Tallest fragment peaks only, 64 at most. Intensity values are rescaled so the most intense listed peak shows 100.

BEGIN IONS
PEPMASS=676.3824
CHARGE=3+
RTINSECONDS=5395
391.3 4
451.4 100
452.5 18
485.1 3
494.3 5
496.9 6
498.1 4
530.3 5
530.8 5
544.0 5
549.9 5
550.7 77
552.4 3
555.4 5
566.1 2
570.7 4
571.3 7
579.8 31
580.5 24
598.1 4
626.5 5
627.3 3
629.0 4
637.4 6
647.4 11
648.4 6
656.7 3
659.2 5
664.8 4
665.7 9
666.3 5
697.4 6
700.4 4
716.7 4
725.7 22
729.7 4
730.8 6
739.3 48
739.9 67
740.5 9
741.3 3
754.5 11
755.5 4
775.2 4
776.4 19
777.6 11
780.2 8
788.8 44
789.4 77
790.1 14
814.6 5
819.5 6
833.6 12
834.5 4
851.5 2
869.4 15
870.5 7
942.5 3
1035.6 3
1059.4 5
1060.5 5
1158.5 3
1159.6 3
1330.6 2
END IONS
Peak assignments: y1 at 451.4; b13++ at 789.4; y2 at 550.7; b12++ at 739.9; b9++ at 579.8; b5 at 776.4; y1 M+1 at 452.5; y5 at 869.4; b6 at 833.6; b5 M+1 at 777.6; b4 at 647.4; y4 at 754.5; b11++ at 665.7; b13-H2O++ at 780.2; y5 M+1 at 870.5; b10++ at 637.4; y3 at 697.4; b4 M+1 at 648.4; b8++ at 530.3; y9++ at 626.5; y8++ at 598.1; y4 M+1 at 755.5; b6 M+1 at 834.5; b9 at 1158.5; b11 at 1330.6; y5-H2O at 851.5
Leading candidate: [TMTpro]-TGALEGPEVDGFVK[TMTpro] 99%
Formula: C79[13C]14H149N17[15N]4O28; Theoretical neutral mass: 2026.1232 Da; Explained intensity: 64%; Backbone bonds with an ion: 9 of 13; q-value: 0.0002; Protein: Secretagogin (Scgn, Q91WD9); Position in protein: 214-227; Measured neutral mass: 2026.125 Da

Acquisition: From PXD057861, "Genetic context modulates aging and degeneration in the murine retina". Source organism: Mus musculus. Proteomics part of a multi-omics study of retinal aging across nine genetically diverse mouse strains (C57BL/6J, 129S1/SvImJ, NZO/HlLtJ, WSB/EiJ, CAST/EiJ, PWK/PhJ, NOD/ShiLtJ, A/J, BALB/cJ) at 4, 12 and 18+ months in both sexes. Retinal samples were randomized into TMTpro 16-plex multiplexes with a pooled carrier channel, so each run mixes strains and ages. Sample conditions: material: retina; mixed conditions: nine mouse strains at 4, 12 and 18 months, both sexes, plus pooled carrier channel. Proteins were subjected to digestion with trypsin. These are CID spectra acquired on Orbitrap Eclipse. The fragment scans are low resolution (about ±0.5 m/z).